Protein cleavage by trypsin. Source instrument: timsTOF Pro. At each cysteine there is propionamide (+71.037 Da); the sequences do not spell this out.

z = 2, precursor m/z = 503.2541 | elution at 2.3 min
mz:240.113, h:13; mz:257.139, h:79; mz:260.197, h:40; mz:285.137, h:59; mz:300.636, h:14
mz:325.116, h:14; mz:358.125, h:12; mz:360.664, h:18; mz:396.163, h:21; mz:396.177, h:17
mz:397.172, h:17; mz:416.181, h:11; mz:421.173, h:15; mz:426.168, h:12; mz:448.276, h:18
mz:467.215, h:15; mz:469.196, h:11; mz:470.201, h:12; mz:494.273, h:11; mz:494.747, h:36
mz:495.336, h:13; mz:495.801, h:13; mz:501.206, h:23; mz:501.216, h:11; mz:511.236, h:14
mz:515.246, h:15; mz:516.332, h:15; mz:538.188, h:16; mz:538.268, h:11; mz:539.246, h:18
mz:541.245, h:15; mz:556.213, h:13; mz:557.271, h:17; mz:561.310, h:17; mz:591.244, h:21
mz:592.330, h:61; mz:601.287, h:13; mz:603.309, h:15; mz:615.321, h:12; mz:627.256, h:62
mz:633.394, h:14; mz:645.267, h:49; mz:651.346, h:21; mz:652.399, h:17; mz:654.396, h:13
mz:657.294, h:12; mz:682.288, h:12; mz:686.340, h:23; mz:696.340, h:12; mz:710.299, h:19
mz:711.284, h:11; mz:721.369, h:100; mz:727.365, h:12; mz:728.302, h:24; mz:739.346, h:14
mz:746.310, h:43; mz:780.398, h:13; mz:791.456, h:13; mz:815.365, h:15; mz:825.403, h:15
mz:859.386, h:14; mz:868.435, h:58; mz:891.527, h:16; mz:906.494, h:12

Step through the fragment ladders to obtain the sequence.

The precursor's neutral mass is 1004.494 Da, given m/z 503.2541 and charge 2+.

For the y series, read from the C-terminus and start from water plus a proton (19.018):
y2 260.197: +241.179 = a mass that would fit K + L/I
y4 448.276: +188.079 = a mass that would fit G + M, or S + T
y6 592.330: +144.054 = a mass that would fit G + S
y7 721.369: +129.039 = E
y8 868.435: +147.066 = F
Subtracting the last y ion from MH+: 137.07 = H

b ions, from the N-terminus, starting at a proton (1.007):
b2 285.137: +284.130 = a mass that would fit F + H
b4 501.206: +216.069 = a mass that would fit D + T, or E + S
b6 645.267: +144.061 = a mass that would fit G + S
b7 746.310: +101.043 = T
b8 859.386: +113.076 = L/I
The last b ion falls 128.10 short of MH+ minus water, which corresponds to K

Between the cleavages of b 501.206 and y 592.330, by the precursor mass: 87.03 = S
Between the cleavages of b 501.206 and y 448.276, by the precursor mass: 57.03 = G
Between the cleavages of b 645.267 and y 448.276, by the precursor mass: 87.03 = S

The matched peptide is HFESGSTLK, calculated mass 1004.493 Da. The steps do not tell L from I, so the letters chosen there are not shown by the ladders.

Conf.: 99%
Fragment assignments: a2 at 257.139, y2 at 260.197, b2 at 285.137, b3-H2O at 396.163, internal-FESG at 421.173, y4 at 448.276, p-NH3 2+ at 494.747, b4 at 501.206, y6 at 592.330, b6-H2O at 627.256, b6 at 645.267, y7 at 721.369, b7-H2O at 728.302, b7 at 746.310, b8 at 859.386, y8 at 868.435